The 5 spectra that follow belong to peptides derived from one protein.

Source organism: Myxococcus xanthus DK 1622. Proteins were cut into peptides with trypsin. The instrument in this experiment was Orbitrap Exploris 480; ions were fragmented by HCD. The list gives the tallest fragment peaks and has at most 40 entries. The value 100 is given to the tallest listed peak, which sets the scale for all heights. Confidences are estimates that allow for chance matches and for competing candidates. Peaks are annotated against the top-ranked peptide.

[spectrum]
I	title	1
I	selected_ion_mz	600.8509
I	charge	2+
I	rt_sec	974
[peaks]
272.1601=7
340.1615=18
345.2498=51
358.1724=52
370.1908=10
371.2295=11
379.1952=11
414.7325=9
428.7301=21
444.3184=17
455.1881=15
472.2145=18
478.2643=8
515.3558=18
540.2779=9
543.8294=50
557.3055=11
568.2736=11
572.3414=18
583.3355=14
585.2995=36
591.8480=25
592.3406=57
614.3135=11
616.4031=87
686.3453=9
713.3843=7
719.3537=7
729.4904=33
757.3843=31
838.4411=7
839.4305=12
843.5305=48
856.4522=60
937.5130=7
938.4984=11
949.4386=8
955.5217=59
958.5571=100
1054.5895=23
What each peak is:
mz,ion
345.2498,y3
444.3184,y4
515.3558,y5
616.4031,y6
729.4904,y7
843.5305,y8
958.5571,y9
543.8294,y10++
572.3414,y11++
358.1724,b4
472.2145,b5
585.2995,b6
686.3453,b7
757.3843,b8
379.1952,b8++
856.4522,b9
428.7301,b9++
955.5217,b10
478.2643,b10++
1054.5895,b11
340.1615,b4-H2O
455.1881,b5-NH3
568.2736,b6-NH3
370.1908,b8-H2O++
838.4411,b9-H2O
839.4305,b9-NH3
937.5130,b10-H2O
938.4984,b10-NH3
557.3055,a6
591.8480,precursor-H2O++
592.3406,precursor-NH3++
272.1601,int(TAV)
371.2295,int(TAVV)
Best hit: GGKDNITAVVVK (prob. 0.99)

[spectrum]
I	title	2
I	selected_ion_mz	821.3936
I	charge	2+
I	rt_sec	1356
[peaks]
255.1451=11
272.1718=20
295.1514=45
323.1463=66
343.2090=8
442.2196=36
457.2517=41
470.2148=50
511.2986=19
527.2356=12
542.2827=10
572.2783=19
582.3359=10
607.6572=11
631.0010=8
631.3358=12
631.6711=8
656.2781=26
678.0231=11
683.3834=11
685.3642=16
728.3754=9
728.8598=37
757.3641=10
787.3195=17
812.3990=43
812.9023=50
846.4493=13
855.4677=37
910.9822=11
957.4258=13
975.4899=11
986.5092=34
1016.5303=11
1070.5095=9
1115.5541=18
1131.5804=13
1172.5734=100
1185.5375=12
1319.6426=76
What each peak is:
mz,ion
272.1718,y2
343.2090,y3
457.2517,y4
572.2783,y5
685.3642,y6
855.4677,y8
986.5092,y9
1115.5541,y10
1172.5734,y11
1319.6426,y12
728.8598,y13++
757.3641,y14++
323.1463,b4
470.2148,b5
527.2356,b6
656.2781,b7
787.3195,b8
957.4258,b10
1070.5095,b11
1185.5375,b12
255.1451,y2-NH3
295.1514,a4
442.2196,a5
Best hit: AGGHFGEMGLIDNAPR (prob. 0.99)
Apparently also in the isolation window: RGQGPETTIVHHAAPAPVAASVGVEYTAPAAPR, charge 4, m/z 820.43; its peaks: y5 511.2986, y6 582.3359, y7 683.3834, y8 846.4493, y9 975.4899, y11 1131.5804

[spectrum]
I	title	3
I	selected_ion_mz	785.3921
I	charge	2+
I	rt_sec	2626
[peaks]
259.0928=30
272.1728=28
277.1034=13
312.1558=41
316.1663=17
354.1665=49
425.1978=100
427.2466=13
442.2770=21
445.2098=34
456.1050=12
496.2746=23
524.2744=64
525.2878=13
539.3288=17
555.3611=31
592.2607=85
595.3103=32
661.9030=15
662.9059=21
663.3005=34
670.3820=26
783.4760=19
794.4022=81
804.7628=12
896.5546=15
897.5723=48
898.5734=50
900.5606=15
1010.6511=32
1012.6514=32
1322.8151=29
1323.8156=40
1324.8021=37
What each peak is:
mz,ion
277.1034,y2
592.2607,y5
663.3005,y6
354.1665,b3
425.1978,b4
524.2744,b5
595.3103,b6
794.4022,b8
259.0928,y2-H2O
496.2746,a5
316.1663,int(APF)
445.2098,int(PFAE)
Best hit: [Gln->pyro-Glu]-QELAVAQAIAPFAEE (prob. 0.99)

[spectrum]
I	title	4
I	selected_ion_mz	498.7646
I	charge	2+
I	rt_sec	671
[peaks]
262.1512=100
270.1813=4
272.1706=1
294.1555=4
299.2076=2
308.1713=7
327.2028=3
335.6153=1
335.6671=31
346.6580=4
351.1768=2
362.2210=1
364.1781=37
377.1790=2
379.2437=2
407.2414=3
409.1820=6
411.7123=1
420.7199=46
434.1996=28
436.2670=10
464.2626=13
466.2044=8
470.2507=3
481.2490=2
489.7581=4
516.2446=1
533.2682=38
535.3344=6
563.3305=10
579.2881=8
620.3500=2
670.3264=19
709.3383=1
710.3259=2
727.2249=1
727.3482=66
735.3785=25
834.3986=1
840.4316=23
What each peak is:
mz,ion
262.1512,y2
377.1790,y3
434.1996,y4
533.2682,y5
670.3264,y6
335.6671,y6++
727.3482,y7
364.1781,y7++
840.4316,y8
420.7199,y8++
470.2507,y9++
270.1813,b3
327.2028,b4
464.2626,b5
563.3305,b6
620.3500,b7
735.3785,b8
411.7123,b9++
516.2446,y5-NH3
709.3383,y7-H2O
710.3259,y7-NH3
299.2076,a4
436.2670,a5
535.3344,a6
489.7581,precursor-H2O++
294.1555,int(GHV)
308.1713,int(IGH)
351.1768,int(GHVG)
407.2414,int(VIGH)
409.1820,int(HVGD)
Best hit: GVIGHVGDSR (prob. 0.99)

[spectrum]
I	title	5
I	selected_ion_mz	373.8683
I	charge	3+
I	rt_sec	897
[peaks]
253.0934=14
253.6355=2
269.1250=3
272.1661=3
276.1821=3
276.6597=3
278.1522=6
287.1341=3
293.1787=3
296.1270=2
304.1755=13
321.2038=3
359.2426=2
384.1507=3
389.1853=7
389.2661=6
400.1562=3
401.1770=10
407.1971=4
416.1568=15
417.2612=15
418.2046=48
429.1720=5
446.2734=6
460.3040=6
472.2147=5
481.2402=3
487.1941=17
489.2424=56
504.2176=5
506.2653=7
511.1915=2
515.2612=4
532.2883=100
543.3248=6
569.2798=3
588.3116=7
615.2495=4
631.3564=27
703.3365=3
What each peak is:
mz,ion
418.2046,y3
489.2424,y4
588.3116,y5
703.3365,y6
304.1755,b2
417.2612,b3
532.2883,b4
631.3564,b5
287.1341,y2-NH3
401.1770,y3-NH3
472.2147,y4-NH3
515.2612,b4-NH3
276.1821,a2
389.2661,a3
Best hit: RFIDVANER (prob. 0.99)

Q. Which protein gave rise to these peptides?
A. Protein phosphatase/cyclic nucleotide-binding domain protein (MXAN_4398, Q1D452).

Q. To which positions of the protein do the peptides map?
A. GVIGHVGDSR (124-133), RFIDVANER (231-239), GGKDNITAVVVK (240-251), AGGHFGEMGLIDNAPR (337-352), QELAVAQAIAPFAEE (410-424).

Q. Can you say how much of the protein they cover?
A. 62 of 424 residues (15%).